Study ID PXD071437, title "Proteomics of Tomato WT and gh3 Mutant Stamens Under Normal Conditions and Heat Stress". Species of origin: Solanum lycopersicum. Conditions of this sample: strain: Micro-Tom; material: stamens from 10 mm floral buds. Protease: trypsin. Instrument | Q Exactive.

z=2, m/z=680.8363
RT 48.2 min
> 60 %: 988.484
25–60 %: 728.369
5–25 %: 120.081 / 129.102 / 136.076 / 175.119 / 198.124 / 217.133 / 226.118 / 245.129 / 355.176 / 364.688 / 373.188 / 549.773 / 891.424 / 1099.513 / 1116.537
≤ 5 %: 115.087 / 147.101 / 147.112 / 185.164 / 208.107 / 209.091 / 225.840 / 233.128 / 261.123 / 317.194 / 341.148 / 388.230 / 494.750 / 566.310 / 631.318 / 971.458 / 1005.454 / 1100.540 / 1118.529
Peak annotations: 120.081 -> Imm-F, 136.076 -> Imm-Y, 175.119 -> y1, 198.124 -> int PQ-CO, 217.133 -> a2, 226.118 -> int PQ, 233.128 -> int PY-CO, 245.129 -> b2, 261.123 -> int PY, 317.194 -> y3, 341.148 -> int PNE, 355.176 -> b3-H2O, 364.688 -> y7(2+), 373.188 -> b3, 388.230 -> y4, 494.750 -> y9(2+), 549.773 -> y10-H2O(2+), 631.318 -> y6, 728.369 -> y7, 891.424 -> y8, 971.458 -> y9-NH3, 988.484 -> y9, 1099.513 -> y10-NH3, 1116.537 -> y10
Peptide call: FPQPYPNEAAAR
Conf.: 0.99
Chemical formula: C62H89N17O18
Monoisotopic mass: 1359.6571 Da
Mass error: +0.7 ppm
Stretches of unproven order: F1-P2, N7-E8